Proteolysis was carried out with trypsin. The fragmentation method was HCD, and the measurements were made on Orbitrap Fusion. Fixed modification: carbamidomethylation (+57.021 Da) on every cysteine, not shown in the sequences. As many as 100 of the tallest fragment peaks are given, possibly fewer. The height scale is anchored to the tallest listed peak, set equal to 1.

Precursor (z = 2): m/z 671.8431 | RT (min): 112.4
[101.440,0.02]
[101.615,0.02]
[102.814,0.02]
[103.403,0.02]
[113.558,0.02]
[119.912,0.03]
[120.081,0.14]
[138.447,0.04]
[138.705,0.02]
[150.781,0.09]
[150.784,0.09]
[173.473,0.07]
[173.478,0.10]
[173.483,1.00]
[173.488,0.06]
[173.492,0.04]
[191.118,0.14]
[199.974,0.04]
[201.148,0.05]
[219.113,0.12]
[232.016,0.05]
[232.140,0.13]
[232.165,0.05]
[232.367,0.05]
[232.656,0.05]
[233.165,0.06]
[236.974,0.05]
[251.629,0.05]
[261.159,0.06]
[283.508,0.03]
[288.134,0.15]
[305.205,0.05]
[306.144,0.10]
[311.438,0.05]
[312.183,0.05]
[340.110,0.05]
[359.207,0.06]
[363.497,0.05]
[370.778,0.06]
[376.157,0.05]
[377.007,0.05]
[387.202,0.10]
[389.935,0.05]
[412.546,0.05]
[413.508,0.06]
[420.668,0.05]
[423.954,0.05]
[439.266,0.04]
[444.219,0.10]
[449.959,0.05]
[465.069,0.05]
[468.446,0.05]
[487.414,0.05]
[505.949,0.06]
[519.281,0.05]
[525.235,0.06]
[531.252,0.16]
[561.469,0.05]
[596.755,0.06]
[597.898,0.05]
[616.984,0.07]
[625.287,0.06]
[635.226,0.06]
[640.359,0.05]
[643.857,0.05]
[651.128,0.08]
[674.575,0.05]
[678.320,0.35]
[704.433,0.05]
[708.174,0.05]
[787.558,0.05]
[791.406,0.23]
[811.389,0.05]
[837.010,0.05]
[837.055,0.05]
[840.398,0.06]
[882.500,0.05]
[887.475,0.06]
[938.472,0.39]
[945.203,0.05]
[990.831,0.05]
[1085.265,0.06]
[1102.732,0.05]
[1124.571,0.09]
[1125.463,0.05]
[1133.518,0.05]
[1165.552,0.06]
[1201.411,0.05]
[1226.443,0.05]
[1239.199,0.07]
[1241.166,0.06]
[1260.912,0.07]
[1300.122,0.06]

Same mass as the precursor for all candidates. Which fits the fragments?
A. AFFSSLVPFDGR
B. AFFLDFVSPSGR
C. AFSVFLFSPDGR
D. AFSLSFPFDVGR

C. Matched b and y ions per candidate: 3 for A, 3 for B, 9 for C and 5 for D.

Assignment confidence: 99%
Ion assignments: 120.08 [Imm-F], 191.12 [a2], 219.11 [b2], 232.14 [y2], 288.13 [b3-H2O], 306.14 [b3], 387.20 [b4-H2O], 444.22 [y4], 531.25 [y5], 678.32 [y6], 791.41 [y7], 938.47 [y8], 1124.57 [y10]